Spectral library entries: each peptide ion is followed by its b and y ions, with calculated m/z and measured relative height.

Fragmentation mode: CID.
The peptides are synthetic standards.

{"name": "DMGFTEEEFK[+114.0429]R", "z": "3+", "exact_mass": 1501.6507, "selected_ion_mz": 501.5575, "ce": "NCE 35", "peak_list": {"247.07": [6, "b2"], "304.10": [1, "b3"], "451.16": [1, "b4"], "476.23": [2, "y6^2"], "526.75": [6, "y7^2"], "564.33": [1, "y3"], "600.29": [7, "y8^2"], "628.80": [100, "y9^2"], "694.32": [1, "y10^2"]}}

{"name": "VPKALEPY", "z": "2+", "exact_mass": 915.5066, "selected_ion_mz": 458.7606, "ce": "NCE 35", "peak_list": {"182.08": [5, "y1"], "197.13": [4, "b2"], "279.13": [86, "y2"], "325.22": [3, "b3"], "368.22": [21, "b7^2"], "396.26": [1, "b4"], "408.18": [6, "y3"], "409.23": [100, "y7^2"], "509.34": [13, "b5"], "592.30": [1, "y5"], "638.39": [85, "b6"], "720.39": [14, "y6"], "817.45": [19, "y7"]}}

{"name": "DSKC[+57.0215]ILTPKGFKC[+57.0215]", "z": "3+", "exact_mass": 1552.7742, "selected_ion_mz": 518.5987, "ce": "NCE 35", "peak_list": {"179.05": [38, "y1"], "246.10": [7, "b4^2"], "307.14": [3, "y2"], "368.69": [52, "y6^2"], "409.71": [10, "b7^2"], "419.22": [24, "y7^2"], "475.76": [7, "y8^2"], "491.19": [14, "b4"], "511.23": [17, "y4"], "532.30": [10, "y9^2"], "604.28": [24, "b5"], "612.32": [100, "y10^2"], "624.33": [7, "b11^2"], "639.33": [10, "y5"], "676.36": [28, "y11^2"], "688.37": [41, "b12^2"], "717.36": [14, "b6"], "719.88": [7, "y12^2"], "736.38": [41, "y6"], "818.41": [14, "b7"], "837.43": [10, "y7"], "950.51": [7, "y8"]}}

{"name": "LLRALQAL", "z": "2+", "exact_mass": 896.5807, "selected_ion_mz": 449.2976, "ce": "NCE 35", "peak_list": {"132.10": [6, "y1"], "203.14": [25, "y2"], "227.18": [4, "b2"], "331.20": [9, "y3"], "348.23": [10, "b6^2"], "383.75": [100, "b7^2"], "392.76": [4, "y7^2"], "454.31": [2, "b4"], "515.32": [4, "y5"], "567.40": [20, "b5"], "671.42": [12, "y6"], "695.46": [53, "b6"], "766.49": [26, "b7"], "784.50": [2, "y7"]}}

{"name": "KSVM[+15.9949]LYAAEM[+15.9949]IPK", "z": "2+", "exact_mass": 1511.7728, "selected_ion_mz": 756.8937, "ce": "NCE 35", "peak_list": {"244.17": [45, "y2"], "504.29": [18, "y4"], "575.32": [18, "b5"], "633.33": [18, "y5"], "692.85": [82, "y12^2"], "704.36": [27, "y6"], "738.39": [45, "b6"], "775.40": [45, "y7"], "809.42": [18, "b7"], "880.46": [18, "b8"], "938.47": [55, "y8"], "1009.50": [27, "b9"], "1051.55": [27, "y9"], "1156.54": [18, "b10"], "1198.58": [18, "y10"], "1269.62": [100, "b11"], "1297.65": [9, "y11"], "1384.69": [27, "y12"]}}